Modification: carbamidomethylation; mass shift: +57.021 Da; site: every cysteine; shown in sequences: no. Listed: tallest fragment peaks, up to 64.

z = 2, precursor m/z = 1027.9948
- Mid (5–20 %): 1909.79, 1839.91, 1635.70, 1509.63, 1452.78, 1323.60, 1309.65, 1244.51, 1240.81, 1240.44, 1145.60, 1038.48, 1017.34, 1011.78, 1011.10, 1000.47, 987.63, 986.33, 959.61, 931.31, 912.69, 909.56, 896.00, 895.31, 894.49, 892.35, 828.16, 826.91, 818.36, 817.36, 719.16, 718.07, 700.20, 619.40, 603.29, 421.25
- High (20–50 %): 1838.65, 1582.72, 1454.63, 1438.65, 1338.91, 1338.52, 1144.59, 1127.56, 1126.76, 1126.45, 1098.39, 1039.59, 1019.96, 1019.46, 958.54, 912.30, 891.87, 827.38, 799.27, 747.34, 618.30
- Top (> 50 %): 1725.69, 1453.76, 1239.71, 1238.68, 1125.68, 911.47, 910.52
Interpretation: SWEAEDVLSKYEATDIAK, probability 99%
PTMs: none | Calculated monoisotopic mass: 2053.9844 Da | Precursor mass error: -4.6 ppm | Explained intensity: 24% | Cleavages seen: 8 of 17 | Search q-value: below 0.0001 | Source protein: Ribosomal protein L14e domain-containing protein (AB1Y20_003749, A0AB34J7U6) | Protein positions: 88-105
Peaks accounted for: y6 at 618.30, y7 at 747.34, y8 at 910.52, y9 at 1038.48, y10 at 1125.68, y11 at 1238.68, y13 at 1452.78, y15 2+ at 827.38, b5 at 603.29, b7 at 817.36, b9 at 1017.34, b6-H2O at 700.20, b7-H2O at 799.27, b6 or y13-H2O 2+ at 718.07, y6 M+1 at 619.40

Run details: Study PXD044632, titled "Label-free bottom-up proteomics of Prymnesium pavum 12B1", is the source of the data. The sample under study is from Prymnesium parvum. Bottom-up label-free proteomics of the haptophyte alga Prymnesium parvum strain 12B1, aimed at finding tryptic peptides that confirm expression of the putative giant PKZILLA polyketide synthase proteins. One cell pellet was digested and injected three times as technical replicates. Experimental condition: strain: 12B1; material: lyophilized cell pellet; extract: tryptic peptides (urea/SDS lysate). Digestion of the proteins employed trypsin. The spectra come from Orbitrap Fusion, and fragmentation was by CID. Fragments were measured at unit resolution, so match them within 0.5 m/z.